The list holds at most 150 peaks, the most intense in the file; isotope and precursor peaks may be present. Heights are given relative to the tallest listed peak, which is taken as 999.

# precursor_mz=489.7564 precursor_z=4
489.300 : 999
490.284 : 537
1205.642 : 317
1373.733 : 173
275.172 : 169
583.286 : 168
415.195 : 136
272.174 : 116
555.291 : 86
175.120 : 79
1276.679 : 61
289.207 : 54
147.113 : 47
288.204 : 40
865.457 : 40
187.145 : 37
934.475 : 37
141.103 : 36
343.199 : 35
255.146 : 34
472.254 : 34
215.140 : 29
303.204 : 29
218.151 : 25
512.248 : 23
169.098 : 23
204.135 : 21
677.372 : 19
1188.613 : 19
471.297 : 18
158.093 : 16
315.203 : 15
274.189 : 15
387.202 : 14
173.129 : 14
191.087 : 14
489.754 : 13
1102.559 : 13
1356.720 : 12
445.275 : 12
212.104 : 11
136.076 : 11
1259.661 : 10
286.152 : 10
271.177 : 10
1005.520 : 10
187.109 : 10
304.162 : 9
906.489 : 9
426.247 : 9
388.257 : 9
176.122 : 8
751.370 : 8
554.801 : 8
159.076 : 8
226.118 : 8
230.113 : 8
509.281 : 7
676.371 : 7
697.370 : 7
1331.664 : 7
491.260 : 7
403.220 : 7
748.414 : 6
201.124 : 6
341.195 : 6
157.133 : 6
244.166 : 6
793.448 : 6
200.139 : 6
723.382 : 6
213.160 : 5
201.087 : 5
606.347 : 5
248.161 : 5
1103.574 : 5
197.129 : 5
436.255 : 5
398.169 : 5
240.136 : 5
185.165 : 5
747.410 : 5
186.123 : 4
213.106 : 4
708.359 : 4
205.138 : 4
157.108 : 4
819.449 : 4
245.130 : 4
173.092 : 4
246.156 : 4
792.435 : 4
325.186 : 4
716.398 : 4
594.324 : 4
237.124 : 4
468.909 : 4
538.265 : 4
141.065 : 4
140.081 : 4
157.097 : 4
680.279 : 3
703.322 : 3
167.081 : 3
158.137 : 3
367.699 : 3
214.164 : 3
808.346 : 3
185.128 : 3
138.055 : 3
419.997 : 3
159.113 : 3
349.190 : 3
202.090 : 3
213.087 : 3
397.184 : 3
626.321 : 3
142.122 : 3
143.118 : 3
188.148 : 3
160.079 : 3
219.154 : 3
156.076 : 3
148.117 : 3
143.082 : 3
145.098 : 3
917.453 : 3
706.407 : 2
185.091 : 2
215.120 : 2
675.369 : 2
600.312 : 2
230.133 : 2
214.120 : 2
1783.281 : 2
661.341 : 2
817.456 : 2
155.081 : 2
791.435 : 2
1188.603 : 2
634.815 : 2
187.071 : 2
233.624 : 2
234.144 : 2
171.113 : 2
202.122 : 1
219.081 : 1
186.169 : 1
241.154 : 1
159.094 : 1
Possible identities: {"REEPAPAPSRPAPQAEPR": "almost certain, 99%"}
Elemental formula: C83H134N28O27
Monoisotopic mass: 1954.9973 Da
Intensity explained: 37%
Bonds covered: 15 of 17
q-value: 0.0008
Protein match: Cell division protein FtsZ (ftsZ, A0ABY3Z883)
Protein's organism: Streptomyces rimosus
Fragment assignments: y1 at 175.120; y2 at 272.174; y4 at 472.254; y5 at 600.312; y6 at 697.370; y6 2+ at 349.190; y8 at 865.457; y9 3+ at 341.195; y10 2+ at 554.801; y11 at 1205.642; y12 at 1276.679; y13 at 1373.733; b2 at 286.152; b3 at 415.195; b4 at 512.248; b5 at 583.286; b7 at 751.370; b11 at 1188.613; b12 at 1259.661; b13 at 1356.720; y1-H2O at 157.108; y1-NH3 at 158.093; y2-NH3 at 255.146; y11-H2O 2+ at 594.324; b3-H2O at 397.184; b3-NH3 at 398.169; b9-H2O at 917.453; a3 at 387.202; a5 at 555.291; a7 at 723.382; internal-PA-CO at 141.103; internal-PS-CO at 157.097; internal-PS-H2O at 167.081; internal-PA at 169.098; internal-AE-CO at 173.092; internal-PS at 185.091; internal-AE at 201.087; internal-PQ at 226.118; internal-APA at 240.136; internal-PAPSR at 509.281; y1 isotope at 176.122

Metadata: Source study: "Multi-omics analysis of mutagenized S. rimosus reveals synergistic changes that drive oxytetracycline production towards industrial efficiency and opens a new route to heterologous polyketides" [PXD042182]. Sample species: Streptomyces rimosus subsp. rimosus. Sample conditions: material: cells. Proteins were digested with trypsin. Spectrometer: Q Exactive HF. Note that fragments of known charge are reported as if singly charged.